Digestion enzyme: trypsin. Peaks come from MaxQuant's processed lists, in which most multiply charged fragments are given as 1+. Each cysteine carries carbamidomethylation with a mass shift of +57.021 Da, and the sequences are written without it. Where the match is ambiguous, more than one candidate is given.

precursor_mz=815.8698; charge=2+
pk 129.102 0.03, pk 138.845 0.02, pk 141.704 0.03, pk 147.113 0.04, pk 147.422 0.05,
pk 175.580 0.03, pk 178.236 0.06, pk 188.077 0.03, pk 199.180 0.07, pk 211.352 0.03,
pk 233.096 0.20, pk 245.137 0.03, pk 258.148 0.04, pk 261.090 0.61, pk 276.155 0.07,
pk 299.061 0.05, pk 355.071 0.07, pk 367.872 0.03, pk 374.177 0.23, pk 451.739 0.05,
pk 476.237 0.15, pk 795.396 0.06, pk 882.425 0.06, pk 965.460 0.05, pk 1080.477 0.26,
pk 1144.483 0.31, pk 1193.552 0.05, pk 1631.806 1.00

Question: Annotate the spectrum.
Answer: {"y1+": 147.113, "y2+": 276.155, "y4+": 476.237, "y7+": 795.396, "y8+": 882.425, "y10+": 1144.483, "b2+": 261.090, "b3+": 374.177, "y1-H2O+": 129.102, "y2-H2O+": 258.148, "y9-CH4SO+": 965.460, "a2+": 233.096}

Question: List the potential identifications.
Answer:
  MELIDM[Oxidation]SGYVAEEK | 99%

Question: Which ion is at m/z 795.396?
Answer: For m/z 795.396, the assignment is y7+: the last 7 residues (GYVAEEK), charge 1+.